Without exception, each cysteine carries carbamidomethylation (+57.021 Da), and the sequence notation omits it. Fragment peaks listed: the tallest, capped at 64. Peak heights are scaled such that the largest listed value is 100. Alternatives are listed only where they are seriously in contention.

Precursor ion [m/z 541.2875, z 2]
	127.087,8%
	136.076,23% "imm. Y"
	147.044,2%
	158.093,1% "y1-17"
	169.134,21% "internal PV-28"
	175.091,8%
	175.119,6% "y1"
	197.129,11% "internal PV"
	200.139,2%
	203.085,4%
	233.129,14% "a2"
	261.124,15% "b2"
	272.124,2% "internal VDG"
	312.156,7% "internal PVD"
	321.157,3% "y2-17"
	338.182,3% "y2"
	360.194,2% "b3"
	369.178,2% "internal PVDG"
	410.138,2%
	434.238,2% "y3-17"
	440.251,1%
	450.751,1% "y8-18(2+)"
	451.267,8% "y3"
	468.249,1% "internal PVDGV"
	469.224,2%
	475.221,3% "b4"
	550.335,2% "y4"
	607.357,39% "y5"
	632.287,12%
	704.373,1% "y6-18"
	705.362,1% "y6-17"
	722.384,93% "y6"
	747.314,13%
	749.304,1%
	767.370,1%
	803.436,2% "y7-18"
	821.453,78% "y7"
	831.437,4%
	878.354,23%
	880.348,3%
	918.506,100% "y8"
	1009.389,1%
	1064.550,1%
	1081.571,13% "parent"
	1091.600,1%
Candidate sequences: {"YPVDGVLYR": "very high, 99%"}
Precursor mass error: +0.0 ppm
Explained intensity: 84%
Bond coverage: 8 of 8

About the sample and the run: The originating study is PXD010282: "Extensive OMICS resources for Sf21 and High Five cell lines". Species listed for the study: Spodoptera frugiperda and Trichoplusia ni. For digestion, trypsin was used. Charge deconvolution was applied to those fragments whose charge was readable.